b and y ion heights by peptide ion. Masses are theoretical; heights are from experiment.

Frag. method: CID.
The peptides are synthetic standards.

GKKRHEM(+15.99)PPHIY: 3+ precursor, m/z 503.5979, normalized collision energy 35
- 182.081   2.3 y1
- 186.124   0.9 b2
- 235.664   0.1 b4^2
- 295.165   9.9 y2
- 304.193   1.7 b5^2
- 313.668   0.2 y5^2
- 314.219   0.3 b3
- 368.714   2.4 b6^2
- 387.186   0.2 y6^2
- 432.224   0.5 y3
- 442.232   3.0 b7^2
- 451.707   0.6 y7^2
- 470.320   0.7 b4
- 490.758   0.2 b8^2
- 520.237   0.9 y8^2
- 529.277   0.4 y4
- 539.285   1.9 b9^2
- 607.814   100.0 b10^2
- 626.330   3.7 y5
- 662.335   13.2 y10^2
- 664.356   13.2 b11^2
- 726.382   0.1 y11^2
- 736.421   0.3 b6
- 773.365   0.9 y6
- 883.457   0.5 b7
- 902.408   0.2 y7
- 980.509   0.1 b8
- 1039.467   0.2 y8
- 1077.562   0.1 b9

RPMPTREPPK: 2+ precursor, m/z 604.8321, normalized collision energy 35
- 244.166   12.5 y2
- 341.218   75.5 y3
- 370.205   11.4 b6^2
- 385.202   18.2 b3
- 434.727   57.7 b7^2
- 470.261   9.2 y4
- 478.255   5.6 y8^2
- 483.253   26.9 b8^2
- 526.781   76.7 y9^2
- 531.779   55.7 b9^2
- 583.302   100.0 b5
- 626.362   2.4 y5
- 727.410   7.4 y6
- 739.403   95.1 b6
- 955.503   14.7 y8
- 965.499   8.2 b8
- 1052.556   25.7 y9
- 1062.551   4.8 b9

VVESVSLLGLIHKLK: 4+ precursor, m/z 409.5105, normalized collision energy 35
- 130.102   0.8 y3^3
- 147.113   1.1 y1
- 199.144   15.4 b2
- 213.483   0.4 y5^3
- 251.178   0.6 y6^3
- 260.197   1.6 y2
- 263.179   2.3 y4^2
- 270.185   0.4 y7^3
- 307.880   23.4 y8^3
- 319.721   7.3 y5^2
- 328.187   2.2 b3
- 345.574   31.3 y9^3
- 374.585   82.9 y10^3
- 376.263   3.1 y6^2
- 388.292   2.1 y3
- 404.774   0.4 y7^2
- 415.219   10.2 b4
- 436.618   0.6 y12^3
- 459.282   0.5 b13^3
- 461.316   98.9 y8^2
- 479.633   12.5 y13^3
- 496.976   5.7 b14^3
- 512.656   6.4 y14^3
- 514.287   11.2 b5
- 517.858   37.1 y9^2
- 525.351   8.2 y4
- 561.374   100.0 y10^2
- 601.319   12.6 b6
- 624.372   0.2 b12^2
- 638.435   4.3 y5
- 654.424   0.9 y12^2
- 688.419   0.2 b13^2
- 714.403   12.6 b7
- 751.519   0.1 y6
- 808.540   0.1 y7
- 884.509   0.1 b9

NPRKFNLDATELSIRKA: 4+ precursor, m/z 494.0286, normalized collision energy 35
- 163.117   0.2 y4^3
- 166.105   0.1 b4^3
- 212.103   0.8 b2
- 215.127   1.0 b5^3
- 218.150   2.3 y2
- 229.822   0.2 y6^3
- 244.171   2.9 y4^2
- 253.142   1.3 b6^3
- 272.836   0.9 y7^3
- 287.687   19.7 y5^2
- 290.836   1.1 b7^3
- 322.187   6.2 b5^2
- 329.179   0.8 b8^3
- 330.198   0.6 y9^3
- 344.229   63.3 y6^2
- 368.204   3.0 b3
- 368.540   3.0 y10^3
- 374.251   14.5 y3
- 386.540   2.2 b10^3
- 406.235   0.7 y11^3
- 408.751   5.7 y7^2
- 429.554   2.9 b11^3
- 435.751   6.4 b7^2
- 444.249   4.6 y12^3
- 459.274   14.3 y8^2
- 487.335   32.1 y4
- 494.793   0.2 y9^2
- 528.783   11.5 b9^2
- 535.970   3.9 y14^3
- 552.306   24.3 y10^2
- 574.367   100.0 y5
- 579.307   33.2 b10^2
- 585.988   8.5 b15^3
- 588.004   7.7 y15^3
- 608.848   25.3 y11^2
- 620.355   23.3 y16^3
- 628.687   20.8 b16^3
- 643.828   78.1 b11^2
- 665.870   16.6 y12^2
- 687.451   22.4 y6
- 700.370   21.5 b12^2
- 739.404   3.4 y13^2
- 743.886   4.3 b13^2
- 757.410   1.7 b6
- 800.428   0.5 b14^2
- 803.452   0.5 y14^2
- 816.494   4.0 y7
- 870.494   1.9 b7
- 878.479   0.3 b15^2
- 917.541   1.1 y8
- 930.029   0.1 y16^2
- 985.521   1.3 b8
- 988.579   0.4 y9
- 1056.558   0.5 b9
- 1103.605   0.1 y10

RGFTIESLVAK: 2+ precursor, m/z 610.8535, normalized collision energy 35
- 214.130   0.5 b2
- 218.150   23.6 y2
- 259.171   1.1 y5^2
- 288.169   1.6 b5^2
- 317.218   10.7 y3
- 352.690   1.4 b6^2
- 361.198   0.6 b3
- 380.234   0.5 y7^2
- 396.206   5.9 b7^2
- 430.302   4.0 y4
- 452.748   16.5 b8^2
- 462.246   3.5 b4
- 502.282   9.2 b9^2
- 504.292   1.6 y9^2
- 517.334   17.8 y5
- 532.803   38.6 y10^2
- 537.801   5.2 b10^2
- 575.330   10.2 b5
- 646.377   3.3 y6
- 704.373   26.2 b6
- 759.461   1.5 y7
- 791.405   22.7 b7
- 860.509   1.8 y8
- 904.489   71.0 b8
- 1003.557   100.0 b9
- 1007.577   1.0 y9
- 1064.599   5.9 y10
- 1074.594   61.8 b10

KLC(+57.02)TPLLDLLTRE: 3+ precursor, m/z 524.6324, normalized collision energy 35
- 148.060   0.8 y1
- 203.108   0.1 y3^2
- 242.186   0.6 b2
- 252.136   0.1 b4^2
- 259.650   0.9 y4^2
- 300.662   0.9 b5^2
- 304.162   10.7 y2
- 316.192   3.9 y5^2
- 357.204   1.8 b6^2
- 373.706   3.8 y6^2
- 402.217   1.9 b3
- 405.209   42.7 y3
- 413.746   9.8 b7^2
- 430.248   3.6 y7^2
- 471.260   10.7 b8^2
- 503.265   7.6 b4
- 518.293   31.9 y4
- 527.802   3.5 b9^2
- 535.316   0.4 y9^2
- 584.344   25.3 b10^2
- 600.317   0.6 b5
- 631.377   5.2 y5
- 634.868   10.6 b11^2
- 712.918   79.3 b12^2
- 713.401   100.0 b6
- 722.397   0.6 y12^2
- 746.404   9.1 y6
- 826.486   6.0 b7
- 859.488   1.1 y7
- 941.512   10.0 b8
- 1054.597   3.2 b9
- 1069.625   0.1 y9
- 1167.681   0.1 b10

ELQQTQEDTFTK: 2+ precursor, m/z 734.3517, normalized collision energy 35
- 243.134   1.3 b2
- 248.160   11.4 y2
- 371.193   7.0 b3
- 395.229   23.8 y3
- 434.706   0.6 y7^2
- 485.230   2.6 y8^2
- 496.277   30.3 y4
- 499.251   5.4 b4
- 549.259   7.1 y9^2
- 600.299   14.0 b5
- 611.304   44.5 y5
- 613.288   83.9 y10^2
- 669.830   4.5 y11^2
- 728.357   0.3 b6
- 740.346   41.3 y6
- 857.400   6.8 b7
- 868.405   75.8 y7
- 969.452   100.0 y8
- 972.427   8.7 b8
- 1073.475   7.8 b9
- 1097.511   66.6 y9
- 1220.543   6.2 b10
- 1225.570   8.1 y10
- 1321.591   7.1 b11

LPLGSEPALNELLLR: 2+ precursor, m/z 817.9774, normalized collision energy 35
- 288.203   1.2 y2
- 324.228   2.4 b3
- 381.250   2.7 b4
- 401.287   2.2 y3
- 435.774   0.1 y7^2
- 468.282   1.8 b5
- 514.371   3.9 y4
- 519.819   2.8 y9^2
- 584.340   0.2 y10^2
- 597.324   14.8 b6
- 627.856   0.3 y11^2
- 643.414   2.5 y5
- 656.367   0.4 y12^2
- 694.377   0.8 b7
- 712.909   3.4 y13^2
- 757.457   7.6 y6
- 761.435   34.5 y14^2
- 765.414   2.3 b8
- 870.541   4.7 y7
- 878.498   1.7 b9
- 941.578   3.3 y8
- 992.541   0.7 b10
- 1038.631   100.0 y9
- 1121.584   1.8 b11
- 1167.673   12.3 y10
- 1234.668   1.6 b12
- 1254.705   9.2 y11
- 1311.727   20.8 y12
- 1347.752   1.4 b13
- 1424.811   10.0 y13
- 1460.836   1.0 b14
- 1521.864   0.5 y14